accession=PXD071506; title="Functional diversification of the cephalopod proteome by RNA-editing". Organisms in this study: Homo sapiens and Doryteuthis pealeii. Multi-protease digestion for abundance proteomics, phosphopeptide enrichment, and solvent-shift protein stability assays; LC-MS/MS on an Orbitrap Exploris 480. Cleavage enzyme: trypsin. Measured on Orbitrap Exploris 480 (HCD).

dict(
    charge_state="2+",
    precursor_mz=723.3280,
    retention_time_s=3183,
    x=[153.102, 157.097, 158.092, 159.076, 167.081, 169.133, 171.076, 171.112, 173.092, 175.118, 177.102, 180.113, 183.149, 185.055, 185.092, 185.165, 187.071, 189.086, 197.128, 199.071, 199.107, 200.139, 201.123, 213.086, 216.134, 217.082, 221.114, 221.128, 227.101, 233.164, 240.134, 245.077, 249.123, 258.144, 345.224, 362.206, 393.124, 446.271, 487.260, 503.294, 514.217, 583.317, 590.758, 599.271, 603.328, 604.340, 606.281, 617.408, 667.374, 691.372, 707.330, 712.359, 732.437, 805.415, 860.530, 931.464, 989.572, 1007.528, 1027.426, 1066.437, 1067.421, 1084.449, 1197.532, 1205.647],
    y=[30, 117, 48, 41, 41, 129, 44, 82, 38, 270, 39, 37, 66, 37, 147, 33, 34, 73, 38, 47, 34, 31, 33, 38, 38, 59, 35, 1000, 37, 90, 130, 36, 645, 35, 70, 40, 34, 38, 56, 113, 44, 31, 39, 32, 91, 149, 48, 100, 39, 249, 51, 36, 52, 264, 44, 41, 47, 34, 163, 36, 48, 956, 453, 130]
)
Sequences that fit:
  TFLGC[Cysteinyl]NSTGTGLR [90%]
Modifications: cysteinylation on C5 | Calculated monoisotopic mass: 1444.6439 Da | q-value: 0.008 | Residues the ladder does not order: T1-F2, G11-L12
Fragment ions: 221.128 [a_2], 1084.449 [y_10], 249.123 [b_2], 1197.532 [y_11], 175.118 [y_1], 805.415 [y_8], 691.372 [y_7], 1027.426 [y_9], 604.340 [y_6], 503.294 [y_5], 171.112 [int. LG], 189.086 [int. ST], 345.224 [y_3], 158.092 [y_1-NH3], 1067.421 [y_10-NH3], 514.217 [y_9++], 171.076 [int. ST-H2O], 159.076 [int. TG], 362.206 [b_3], 590.758 [y_11-NH3++], 446.271 [y_4], 1066.437 [y_10-H2O], 393.124 [int. LGC[Cysteinyl]], 599.271 [y_11++]